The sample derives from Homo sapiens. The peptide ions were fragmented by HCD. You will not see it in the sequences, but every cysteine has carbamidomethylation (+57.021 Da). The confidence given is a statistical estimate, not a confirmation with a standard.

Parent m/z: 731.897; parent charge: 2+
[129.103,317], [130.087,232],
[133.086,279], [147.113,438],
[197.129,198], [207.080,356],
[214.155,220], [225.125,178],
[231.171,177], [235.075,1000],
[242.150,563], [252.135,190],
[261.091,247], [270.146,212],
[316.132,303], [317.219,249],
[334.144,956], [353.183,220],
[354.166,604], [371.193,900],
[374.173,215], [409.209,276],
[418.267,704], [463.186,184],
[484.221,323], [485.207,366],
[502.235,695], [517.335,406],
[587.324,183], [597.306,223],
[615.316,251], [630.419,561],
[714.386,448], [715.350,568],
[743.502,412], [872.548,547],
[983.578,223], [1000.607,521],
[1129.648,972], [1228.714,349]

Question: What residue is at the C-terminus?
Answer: Residue: lysine (K).

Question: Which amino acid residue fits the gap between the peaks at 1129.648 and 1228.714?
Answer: A residue mass of 99.068, that of valine (V), matches the observed gap of 99.066.

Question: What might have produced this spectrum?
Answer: M(ox)SVEQEILVTGIK
Match confidence: near certain, 99%

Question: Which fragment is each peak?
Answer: y1 147.113; y3 317.219; y4 418.267; y5 517.335; y6 630.419; y7 743.502; y8 872.548; y9 1000.607; y10 1129.648; y11 1228.714; b2 235.075; b3 334.144; b4 463.186; y1-18 129.103; y1-17 130.087; y9-17 983.578; b3-64 270.146; b3-18 316.132; a2 207.080; int. QEI-18 353.183; int. QEI 371.193

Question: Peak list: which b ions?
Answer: b2, b3 and b4.

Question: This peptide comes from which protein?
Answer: ATP synthase F(1) complex subunit beta, mitochondrial (ATP5F1B, P06576), residues 176 to 188.

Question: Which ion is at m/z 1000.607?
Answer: Ion y9 is the peak at m/z 1000.607: the last 9 residues (QEILVTGIK), charge 1+.